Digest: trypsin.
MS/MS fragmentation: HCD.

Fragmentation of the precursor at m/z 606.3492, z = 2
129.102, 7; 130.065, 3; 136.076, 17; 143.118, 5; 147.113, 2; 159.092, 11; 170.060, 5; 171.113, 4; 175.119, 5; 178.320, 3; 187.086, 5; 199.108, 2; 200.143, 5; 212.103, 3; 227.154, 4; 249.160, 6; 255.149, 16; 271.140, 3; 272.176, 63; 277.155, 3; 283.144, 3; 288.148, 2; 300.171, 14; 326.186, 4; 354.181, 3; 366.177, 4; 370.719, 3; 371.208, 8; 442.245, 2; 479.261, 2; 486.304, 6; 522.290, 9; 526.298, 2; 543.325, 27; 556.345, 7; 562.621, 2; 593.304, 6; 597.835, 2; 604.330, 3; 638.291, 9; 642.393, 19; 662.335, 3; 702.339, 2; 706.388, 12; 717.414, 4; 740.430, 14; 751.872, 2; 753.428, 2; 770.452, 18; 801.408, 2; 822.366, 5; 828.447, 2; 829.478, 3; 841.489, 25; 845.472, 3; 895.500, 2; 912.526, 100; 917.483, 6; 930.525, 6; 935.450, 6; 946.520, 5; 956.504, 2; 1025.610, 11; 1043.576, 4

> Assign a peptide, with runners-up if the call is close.
WIAAQVGPTLR
Match confidence: confident

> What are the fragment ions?
159.092 (W immonium), 171.113 (int. PT-CO), 175.119 (y1), 199.108 (int. PT), 271.140 (int. AAQ), 272.176 (a2), 300.171 (b2), 371.208 (b3), 442.245 (b4), 486.304 (y4), 526.298 (y5-NH3), 543.325 (y5), 597.835 (precursor-NH3++), 642.393 (y6), 753.428 (y7-NH3), 770.452 (y7), 841.489 (y8), 895.500 (y9-NH3), 912.526 (y9), 1025.610 (y10)
Probably mixed in: AALHAELPNYPSPQALK, charge 3, m/z 607.33; its peaks: 147.113 (y1), 556.345 (y5), 593.304 (b6), 706.388 (b7), 740.430 (y7), 917.483 (b9)